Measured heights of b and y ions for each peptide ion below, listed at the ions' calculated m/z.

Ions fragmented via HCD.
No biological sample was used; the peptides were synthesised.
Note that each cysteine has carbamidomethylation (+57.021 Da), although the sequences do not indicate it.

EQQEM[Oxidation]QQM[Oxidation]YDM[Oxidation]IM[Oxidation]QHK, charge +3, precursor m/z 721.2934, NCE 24
147.11 [8] y1;
258.11 [52] b2;
280.14 [4] y4++;
284.17 [6] y2;
336.68 [4] y5++;
386.17 [8] b3;
410.20 [9] y6++;
412.23 [6] y3;
467.71 [11] y7++;
549.24 [28] y8++;
559.27 [13] y4;
622.76 [30] y9++;
662.24 [3] b5;
672.35 [8] y5;
686.79 [39] y10++;
750.82 [54] y11++;
819.39 [16] y6;
824.34 [100] y12++;
888.86 [99] y13++;
934.41 [13] y7;
952.89 [74] y14++;
1008.38 [4] b15++;
1097.48 [8] y8;
1244.51 [4] y9

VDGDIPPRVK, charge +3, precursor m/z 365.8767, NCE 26
147.11 [3] y1;
215.10 [6] b2;
246.18 [1] y2;
250.17 [1] y4++;
298.70 [29] y5++;
355.24 [4] y6++;
387.15 [3] b4;
402.28 [2] y3;
412.75 [1] y7++;
441.26 [4] y8++;
498.78 [6] y9++;
499.34 [21] y4;
596.39 [100] y5;
694.34 [1] b7;
709.47 [4] y6;
824.50 [1] y7

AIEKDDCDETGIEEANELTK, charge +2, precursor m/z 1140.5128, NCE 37
147.11 [44] y1;
185.13 [78] b2;
248.16 [100] y2;
314.17 [15] b3;
361.24 [53] y3;
490.29 [31] y4;
557.29 [32] b5;
604.33 [46] y5;
617.75 [10] b11++;
672.32 [25] b6;
675.37 [50] y6;
804.41 [37] y7;
832.35 [12] b7;
933.45 [46] y8;
947.38 [19] b8;
983.93 [7] y17++;
1046.54 [13] y9;
1076.42 [13] b9;
1103.56 [33] y10;
1177.47 [8] b10;
1204.61 [24] y11;
1234.49 [26] b11;
1347.57 [8] b12;
1448.68 [11] y13;
1476.62 [8] b13;
1608.71 [7] y14;
1723.73 [10] y15;
1838.76 [6] y16